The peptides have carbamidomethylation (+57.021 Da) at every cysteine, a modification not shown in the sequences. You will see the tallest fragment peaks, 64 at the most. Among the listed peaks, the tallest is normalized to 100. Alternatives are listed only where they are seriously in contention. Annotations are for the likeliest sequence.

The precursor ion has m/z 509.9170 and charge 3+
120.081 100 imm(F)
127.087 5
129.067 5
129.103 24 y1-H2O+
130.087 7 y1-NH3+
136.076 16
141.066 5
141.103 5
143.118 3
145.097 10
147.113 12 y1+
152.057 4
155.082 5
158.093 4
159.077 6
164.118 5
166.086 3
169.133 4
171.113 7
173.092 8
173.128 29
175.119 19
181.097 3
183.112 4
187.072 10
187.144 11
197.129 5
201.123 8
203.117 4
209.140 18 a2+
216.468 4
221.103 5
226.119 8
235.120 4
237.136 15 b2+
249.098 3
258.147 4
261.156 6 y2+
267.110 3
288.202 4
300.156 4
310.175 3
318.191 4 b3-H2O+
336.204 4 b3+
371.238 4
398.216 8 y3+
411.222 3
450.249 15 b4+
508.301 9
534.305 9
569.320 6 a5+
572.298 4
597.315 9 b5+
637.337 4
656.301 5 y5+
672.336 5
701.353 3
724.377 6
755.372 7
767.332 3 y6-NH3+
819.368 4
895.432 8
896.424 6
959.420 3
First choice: HVVNFFQEEHNK
P(correct): 99%
Mods: none; Error: +1.7 ppm; Matched intensity: 43%; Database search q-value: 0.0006; Protein's organism: Proteus mirabilis; Order not shown by the fragments: H1-V2, F6-Q7

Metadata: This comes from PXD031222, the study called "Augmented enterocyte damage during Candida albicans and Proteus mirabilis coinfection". Organisms in this study: Candida albicans and Proteus mirabilis HI4320. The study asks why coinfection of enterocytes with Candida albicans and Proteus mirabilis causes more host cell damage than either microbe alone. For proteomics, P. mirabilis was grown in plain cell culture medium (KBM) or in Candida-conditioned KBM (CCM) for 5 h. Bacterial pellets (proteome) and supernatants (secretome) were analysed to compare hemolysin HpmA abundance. Experimental condition: strain: HI4320; medium: KBM cell culture medium; treatment: none (unconditioned medium); time: 5 h. The digest was prepared with trypsin. MS/MS acquired on Q Exactive HF.